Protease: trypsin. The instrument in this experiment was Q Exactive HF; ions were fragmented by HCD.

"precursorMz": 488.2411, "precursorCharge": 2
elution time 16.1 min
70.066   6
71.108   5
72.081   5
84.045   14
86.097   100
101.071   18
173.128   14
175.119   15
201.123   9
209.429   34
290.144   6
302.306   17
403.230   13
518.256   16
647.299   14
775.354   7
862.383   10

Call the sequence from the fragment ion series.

The precursor ion at m/z 488.2411 carries charge 2+, so its neutral mass is 974.468 Da.

y series, read from the C-terminus, beginning at water plus a proton (19.018):
y1 175.119: +156.101 = R
y2 290.144: +115.025 = D
y3 403.230: +113.086 = L/I
y4 518.256: +115.026 = D
y5 647.299: +129.043 = E
y6 775.354: +128.055 = Q
y7 862.383: +87.029 = S
Between the last y ion and the whole peptide (MH+): 113.09 = L/I

Assigned peptide LSQEDIDR, theoretical mass 974.467 Da. The mass differences alone cannot distinguish L from I.

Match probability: 0.99
Fragment annotation: imm(E-18) 84.045, imm(L/I) 86.097, imm(Q) 101.071, a2 173.128, y1 175.119, b2 201.123, y2 290.144, y3 403.230, y4 518.256, y5 647.299, y6 775.354, y7 862.383